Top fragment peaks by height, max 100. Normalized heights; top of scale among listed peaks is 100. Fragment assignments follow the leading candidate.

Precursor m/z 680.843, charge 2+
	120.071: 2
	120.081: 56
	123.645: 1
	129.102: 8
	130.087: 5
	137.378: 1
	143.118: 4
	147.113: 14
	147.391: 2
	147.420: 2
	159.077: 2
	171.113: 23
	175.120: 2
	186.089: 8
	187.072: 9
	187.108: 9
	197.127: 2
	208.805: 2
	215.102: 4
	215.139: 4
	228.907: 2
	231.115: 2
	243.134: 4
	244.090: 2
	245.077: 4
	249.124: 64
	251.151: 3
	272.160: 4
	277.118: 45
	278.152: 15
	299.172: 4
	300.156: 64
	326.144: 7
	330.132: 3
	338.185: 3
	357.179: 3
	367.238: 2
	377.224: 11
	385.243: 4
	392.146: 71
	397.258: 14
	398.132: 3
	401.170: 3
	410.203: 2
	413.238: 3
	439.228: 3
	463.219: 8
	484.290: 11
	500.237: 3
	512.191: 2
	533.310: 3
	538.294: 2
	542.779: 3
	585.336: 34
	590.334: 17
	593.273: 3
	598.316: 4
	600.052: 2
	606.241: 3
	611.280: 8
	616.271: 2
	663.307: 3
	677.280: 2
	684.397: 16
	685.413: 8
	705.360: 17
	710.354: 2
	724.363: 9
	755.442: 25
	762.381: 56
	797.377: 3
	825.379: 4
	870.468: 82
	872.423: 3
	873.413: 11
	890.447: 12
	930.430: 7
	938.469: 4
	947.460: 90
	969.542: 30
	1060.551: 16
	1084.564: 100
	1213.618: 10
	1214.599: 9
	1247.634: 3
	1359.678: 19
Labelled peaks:
m/z 120.081: F immonium
m/z 129.102: y1-H2O
m/z 130.087: y1-NH3
m/z 143.118: internal AV-CO
m/z 147.113: y1
m/z 159.077: internal DA-CO
m/z 171.113: internal AV
m/z 187.072: internal DA
m/z 187.108: internal DV-CO
m/z 215.102: internal DV
m/z 245.077: internal ED
m/z 249.124: a2
m/z 251.151: internal HI
m/z 272.160: internal AVT
m/z 277.118: b2
m/z 326.144: internal TSH
m/z 330.132: internal DVD
m/z 338.185: internal SHI
m/z 392.146: b3
m/z 397.258: y3
m/z 401.170: internal DVDA
m/z 439.228: internal TSHI
m/z 484.290: y4
m/z 542.779: y10++
m/z 585.336: y5
m/z 606.241: b5
m/z 677.280: b6
m/z 684.397: y6
m/z 755.442: y7
m/z 870.468: y8
m/z 969.542: y9
m/z 1084.564: y10
m/z 1213.618: y11
Top hit: FEDVDAVTSHIK, secure
Formula: C60H93N15O21
Calculated monoisotopic mass: 1359.6670 Da
Share of listed intensity explained: 58%
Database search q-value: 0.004
Species: Trichoplusia ni
Measured neutral mass: 1359.671 Da

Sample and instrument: Organisms in this study: Spodoptera frugiperda and Trichoplusia ni. Enzymatic digestion was performed using trypsin. Processing: isotope clusters collapsed and converted to charge 1; other peaks left as measured.